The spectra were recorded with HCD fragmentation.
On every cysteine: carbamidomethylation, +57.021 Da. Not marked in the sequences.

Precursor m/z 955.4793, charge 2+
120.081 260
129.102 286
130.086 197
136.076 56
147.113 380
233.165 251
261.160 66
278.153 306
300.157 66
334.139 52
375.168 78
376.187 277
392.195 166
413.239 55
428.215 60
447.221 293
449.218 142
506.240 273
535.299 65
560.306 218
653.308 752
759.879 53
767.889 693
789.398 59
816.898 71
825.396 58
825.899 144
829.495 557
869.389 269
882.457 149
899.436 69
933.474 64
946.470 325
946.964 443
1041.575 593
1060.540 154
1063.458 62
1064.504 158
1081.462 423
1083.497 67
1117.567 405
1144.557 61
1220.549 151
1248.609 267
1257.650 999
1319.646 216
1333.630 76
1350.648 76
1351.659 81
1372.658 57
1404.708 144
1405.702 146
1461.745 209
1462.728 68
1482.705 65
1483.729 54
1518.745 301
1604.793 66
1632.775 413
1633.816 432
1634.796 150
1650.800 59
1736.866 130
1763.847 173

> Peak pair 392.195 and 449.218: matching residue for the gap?
The gap is 57.023, which matches glycine (G), residue mass 57.021.

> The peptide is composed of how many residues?
The peptide is 17 residues long.

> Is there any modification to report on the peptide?
Negative.

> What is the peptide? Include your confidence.
LFDALLRPDTDFGGNMK
Probability: 0.99

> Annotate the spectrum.
120.081 imm. F, 129.102 y1-H2O, 130.086 y1-NH3, 147.113 y1, 233.165 a2, 261.160 b2, 278.153 y2, 300.157 int DAL, 334.139 int FDA, 375.168 y3-NH3, 376.187 b3, 392.195 y3, 413.239 int DALL, 447.221 b4, 449.218 y4, 506.240 y5, 560.306 b5, 653.308 y6, 759.879 b14++, 767.889 y14++, 816.898 b15++, 825.396 y15++, 829.495 b7, 869.389 y8, 946.470 precursor-H2O++, 946.964 precursor-NH3++, 1041.575 b9, 1063.458 y10-H2O, 1081.462 y10, 1220.549 y11-NH3, 1257.650 b11, 1333.630 y12-NH3, 1350.648 y12, 1351.659 y12 isotope, 1404.708 b12, 1405.702 b12 isotope, 1461.745 b13, 1518.745 b14, 1763.847 b16

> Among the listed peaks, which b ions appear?
b2, b3, b4, b5, b7, b9, b11, b12, b13, b14, b15 and b16.

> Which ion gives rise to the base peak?
The peak at m/z 1257.650 comes from b11, that is, the first 11 residues (LFDALLRPDTD), charge 1+.

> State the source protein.
Oxidative stress-induced growth inhibitor 1 (OSGIN1, Q9UJX0), residues 88 to 104.